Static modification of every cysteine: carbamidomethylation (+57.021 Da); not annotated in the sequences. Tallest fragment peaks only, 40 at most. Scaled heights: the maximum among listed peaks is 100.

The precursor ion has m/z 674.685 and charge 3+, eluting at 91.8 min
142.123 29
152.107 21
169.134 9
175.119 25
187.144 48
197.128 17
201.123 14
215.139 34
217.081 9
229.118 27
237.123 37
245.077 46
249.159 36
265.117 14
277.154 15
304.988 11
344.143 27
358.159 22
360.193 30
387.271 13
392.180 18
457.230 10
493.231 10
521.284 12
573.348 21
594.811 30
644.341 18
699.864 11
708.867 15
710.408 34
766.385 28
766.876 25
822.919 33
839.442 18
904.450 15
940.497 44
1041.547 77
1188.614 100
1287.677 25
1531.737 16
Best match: LTYLDEVFTTEHWLVR - 0.99
Mods: none
Matched intensity: 91%
Order taken from the database: L1-T2, L14-V15
Fragment annotation:
142.123 29 none
152.107 21 none
169.134 9 none
175.119 25 y1
187.144 48 a2
197.128 17 b2-H2O
201.123 14 int LD-CO
215.139 34 b2
217.081 9 int DE-CO
229.118 27 int LD
237.123 37 int TY-CO
245.077 46 int DE
249.159 36 int YL-CO
265.117 14 int TY
277.154 15 int YL
304.988 11 none
344.143 27 int DEV
358.159 22 int LDE
360.193 30 b3-H2O
387.271 13 y3
392.180 18 int YLD
457.230 10 int LDEV
493.231 10 int TYLD
521.284 12 y8++
573.348 21 y4
594.811 30 y9++
644.341 18 y10++
699.864 11 y11-H2O++
708.867 15 y11++
710.408 34 y5
766.385 28 y12++
766.876 25 none
822.919 33 y13++
839.442 18 y6
904.450 15 y14++
940.497 44 y7
1041.547 77 y8
1188.614 100 y9
1287.677 25 y10
1531.737 16 y12

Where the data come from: Digestion: trypsin. The peptide ions were fragmented by HCD; the mass spectrometer was Q Exactive HF-X.